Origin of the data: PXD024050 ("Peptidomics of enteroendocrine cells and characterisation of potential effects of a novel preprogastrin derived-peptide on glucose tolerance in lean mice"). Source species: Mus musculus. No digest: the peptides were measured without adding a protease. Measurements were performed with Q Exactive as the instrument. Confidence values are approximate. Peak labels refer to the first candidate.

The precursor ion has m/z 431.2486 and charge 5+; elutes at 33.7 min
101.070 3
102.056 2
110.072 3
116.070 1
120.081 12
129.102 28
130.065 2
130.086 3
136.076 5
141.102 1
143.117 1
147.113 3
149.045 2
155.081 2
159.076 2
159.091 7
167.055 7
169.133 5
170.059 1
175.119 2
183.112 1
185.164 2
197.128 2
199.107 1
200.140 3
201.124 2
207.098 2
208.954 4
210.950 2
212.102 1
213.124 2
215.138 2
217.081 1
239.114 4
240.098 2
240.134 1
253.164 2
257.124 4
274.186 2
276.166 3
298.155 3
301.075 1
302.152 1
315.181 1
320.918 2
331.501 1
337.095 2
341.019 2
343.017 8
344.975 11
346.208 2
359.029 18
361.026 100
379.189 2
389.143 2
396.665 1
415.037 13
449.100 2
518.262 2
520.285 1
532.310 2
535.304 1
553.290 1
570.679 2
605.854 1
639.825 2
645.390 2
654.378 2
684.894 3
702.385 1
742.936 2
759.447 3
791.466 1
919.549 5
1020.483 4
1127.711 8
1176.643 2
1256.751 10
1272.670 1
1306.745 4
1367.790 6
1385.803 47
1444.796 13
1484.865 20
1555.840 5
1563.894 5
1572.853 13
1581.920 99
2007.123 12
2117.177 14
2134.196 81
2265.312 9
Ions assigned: 175.12: y1 | 276.17: y2 | 1127.71: y9 | 1256.75: y10 | 1385.80: y11 | 1484.87: y12 | 742.94: y12^2 | 1581.92: y13 | 791.47: y13^2 | 570.68: y14^3 | 257.12: b2 | 1367.79: y11-18 | 684.89: y11-17^2 | 1563.89: y13-18 | 2007.12: y16-17 | 239.11: b2-18 | 240.10: b2-17 | 553.29: b4-18 | 101.07: a1 | 102.06: Imm-E | 159.09: Imm-W
Interpretation: QQWKPVEELQKVRRATR
Probability correct: 0.99
Other candidates: none in contention
Mods: none; Molecular formula: C94H158N32O26; Mass error: +1.9 ppm; Explained intensity: 35%; Protein match: Normal mucosa of esophagus-specific gene 1 protein (Nmes1, Q810Q5); Protein's organism: Mus musculus; Measured neutral mass: 2151.207 Da